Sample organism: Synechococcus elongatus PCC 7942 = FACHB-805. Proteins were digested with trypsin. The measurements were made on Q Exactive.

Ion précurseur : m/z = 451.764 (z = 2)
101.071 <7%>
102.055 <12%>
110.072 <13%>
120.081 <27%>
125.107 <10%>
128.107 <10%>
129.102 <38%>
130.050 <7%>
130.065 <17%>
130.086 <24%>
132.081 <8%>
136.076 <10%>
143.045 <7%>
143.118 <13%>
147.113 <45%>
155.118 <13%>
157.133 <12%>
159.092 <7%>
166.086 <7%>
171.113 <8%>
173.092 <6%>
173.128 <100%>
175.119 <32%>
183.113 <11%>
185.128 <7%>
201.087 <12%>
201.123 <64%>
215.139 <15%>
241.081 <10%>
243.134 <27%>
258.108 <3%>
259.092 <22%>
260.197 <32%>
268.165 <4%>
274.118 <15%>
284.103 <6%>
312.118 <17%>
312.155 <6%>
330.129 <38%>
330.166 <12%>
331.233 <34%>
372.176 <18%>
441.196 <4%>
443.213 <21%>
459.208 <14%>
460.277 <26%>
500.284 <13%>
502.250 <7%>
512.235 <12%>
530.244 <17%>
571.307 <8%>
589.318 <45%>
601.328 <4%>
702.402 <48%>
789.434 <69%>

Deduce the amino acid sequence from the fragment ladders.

The precursor has m/z 451.764 and charge 2+, which gives a neutral mass of 901.513 Da.

y series, reading in from the C-terminus, initial value water plus a proton (19.018):
y1 147.113: +128.095 = K
y2 260.197: +113.084 = L/I
y3 331.233: +71.036 = A
y4 460.277: +129.044 = E
y5 589.318: +129.041 = E
y6 702.402: +113.084 = L/I
y7 789.434: +87.032 = S
From the final y ion to the full peptide (MH+): 113.09 = L/I

The match is the peptide LSIEEALK. Its calculated mass is 901.512 Da. These steps cannot tell L from I.

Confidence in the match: 0.99
Annotated peaks:
m/z 102.055: imm. E
m/z 129.102: y1-H2O
m/z 130.086: y1-NH3
m/z 147.113: y1
m/z 157.133: internal AL-CO
m/z 173.092: internal EA-CO
m/z 173.128: a2
m/z 183.113: b2-H2O
m/z 185.128: internal AL
m/z 201.087: internal EA
m/z 201.123: b2
m/z 215.139: internal IE-CO
m/z 241.081: internal EE-H2O
m/z 243.134: internal IE
m/z 259.092: internal EE
m/z 260.197: y2
m/z 312.118: internal EEA-H2O
m/z 312.155: internal SIE-H2O
m/z 330.129: internal EEA
m/z 330.166: internal SIE
m/z 331.233: y3
m/z 372.176: internal IEE
m/z 443.213: internal IEEA
m/z 459.208: internal SIEE
m/z 460.277: y4
m/z 571.307: y5-H2O
m/z 589.318: y5
m/z 702.402: y6
m/z 789.434: y7